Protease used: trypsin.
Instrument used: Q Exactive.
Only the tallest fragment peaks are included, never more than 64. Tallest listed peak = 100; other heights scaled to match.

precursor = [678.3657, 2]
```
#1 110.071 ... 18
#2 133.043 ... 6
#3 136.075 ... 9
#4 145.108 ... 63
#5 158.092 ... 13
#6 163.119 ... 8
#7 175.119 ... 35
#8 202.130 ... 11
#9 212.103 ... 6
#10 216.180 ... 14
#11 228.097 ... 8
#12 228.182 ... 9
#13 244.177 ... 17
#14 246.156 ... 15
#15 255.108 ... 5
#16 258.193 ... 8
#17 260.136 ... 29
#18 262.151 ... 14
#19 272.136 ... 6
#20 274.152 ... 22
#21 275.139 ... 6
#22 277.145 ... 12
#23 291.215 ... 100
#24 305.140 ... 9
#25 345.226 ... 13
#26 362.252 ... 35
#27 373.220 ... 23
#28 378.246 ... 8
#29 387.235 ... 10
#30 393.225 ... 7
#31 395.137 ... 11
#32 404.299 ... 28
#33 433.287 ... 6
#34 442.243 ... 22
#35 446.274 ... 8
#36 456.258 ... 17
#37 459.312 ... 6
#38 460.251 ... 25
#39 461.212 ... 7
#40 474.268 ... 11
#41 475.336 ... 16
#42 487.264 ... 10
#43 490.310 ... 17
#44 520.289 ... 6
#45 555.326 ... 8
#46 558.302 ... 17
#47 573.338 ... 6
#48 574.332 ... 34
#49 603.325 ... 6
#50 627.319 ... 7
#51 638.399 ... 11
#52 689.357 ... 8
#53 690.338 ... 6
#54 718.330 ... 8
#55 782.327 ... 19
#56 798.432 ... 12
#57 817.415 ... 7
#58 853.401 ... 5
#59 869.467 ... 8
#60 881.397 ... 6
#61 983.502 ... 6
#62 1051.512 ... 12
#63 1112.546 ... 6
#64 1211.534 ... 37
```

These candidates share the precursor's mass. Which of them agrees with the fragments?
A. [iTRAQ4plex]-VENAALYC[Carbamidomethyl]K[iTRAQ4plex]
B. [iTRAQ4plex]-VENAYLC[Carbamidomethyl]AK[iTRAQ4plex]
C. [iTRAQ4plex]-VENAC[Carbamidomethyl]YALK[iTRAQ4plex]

[iTRAQ4plex]-VENAC[Carbamidomethyl]YALK[iTRAQ4plex], option C. Matched b and y ions stand at 9 for A, 10 for B and 14 for C.

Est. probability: 99%
Peak identities:
imm. C(cam) 133.043
imm. Y 136.075
tag ion 145.108
a1 216.180
b1 244.177
y1 291.215
a2 345.226
b2 373.220
int. AC[Carbamidomethyl]Y 395.137
y2 404.299
y3 475.336
b3 487.264
b4 558.302
y4 638.399
a5 690.338
b5 718.330
y5 798.432
a6 853.401
y6 869.467
b6 881.397
y7 983.502
y8 1112.546